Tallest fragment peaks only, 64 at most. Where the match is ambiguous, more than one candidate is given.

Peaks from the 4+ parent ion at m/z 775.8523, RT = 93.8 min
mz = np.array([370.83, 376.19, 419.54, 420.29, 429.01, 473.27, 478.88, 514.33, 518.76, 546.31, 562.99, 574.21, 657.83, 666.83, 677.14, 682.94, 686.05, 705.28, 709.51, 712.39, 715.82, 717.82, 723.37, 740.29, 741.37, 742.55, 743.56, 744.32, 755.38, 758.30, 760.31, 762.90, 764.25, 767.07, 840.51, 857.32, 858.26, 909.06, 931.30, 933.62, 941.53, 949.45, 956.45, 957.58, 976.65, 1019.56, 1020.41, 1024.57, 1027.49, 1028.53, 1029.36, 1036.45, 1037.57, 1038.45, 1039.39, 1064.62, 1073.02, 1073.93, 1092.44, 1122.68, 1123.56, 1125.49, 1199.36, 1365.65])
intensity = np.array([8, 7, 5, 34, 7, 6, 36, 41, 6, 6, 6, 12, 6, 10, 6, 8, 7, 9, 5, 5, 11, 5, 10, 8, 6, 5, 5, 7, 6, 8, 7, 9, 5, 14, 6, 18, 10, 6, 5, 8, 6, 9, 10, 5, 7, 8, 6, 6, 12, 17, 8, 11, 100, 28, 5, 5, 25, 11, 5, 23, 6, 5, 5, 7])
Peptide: [+229.1629]-SPC[+57.0215]PSVVAPVC[+57.0215]GSDASTYSN[+0.9840]EC[+57.0215]ELQR
Probability: 0.45
Next best: [+229.1629]-SPC[+57.0215]PSVVAPVC[+57.0215]GSDASTYSNEC[+57.0215]ELQ[+0.9840]R [0.40]
The doubt is over which residue is modified.
Source protein: Agrin (AGRN, O00468)
Neutral mass: 3099.380 Da
Peak labels (top candidate): y5 at 705.28; y7 at 949.45; y8 at 1036.45; y8^2+ at 518.76; y9 at 1199.36; y18^2+ at 1037.57; y19^2+ at 1073.02; y20^2+ at 1122.68; b3 at 574.21; b5 at 758.30; b7 at 956.45; b7^2+ at 478.88; b8 at 1027.49; b8^2+ at 514.33; y7-H2O at 931.30; y18-H2O^2+ at 1028.53; b5-H2O at 740.29; b11-H2O at 1365.65; b13-H2O^2+ at 755.38; a3 at 546.31; b6 or b15^2+ at 857.32; b7 M+1 at 957.58

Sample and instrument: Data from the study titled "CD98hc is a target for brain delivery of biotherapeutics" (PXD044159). Organism(s): Homo sapiens. Enzymatic digestion was performed using trypsin. Instrument: Orbitrap Fusion; fragmentation: CID. Fragment m/z values are accurate only to about 0.5.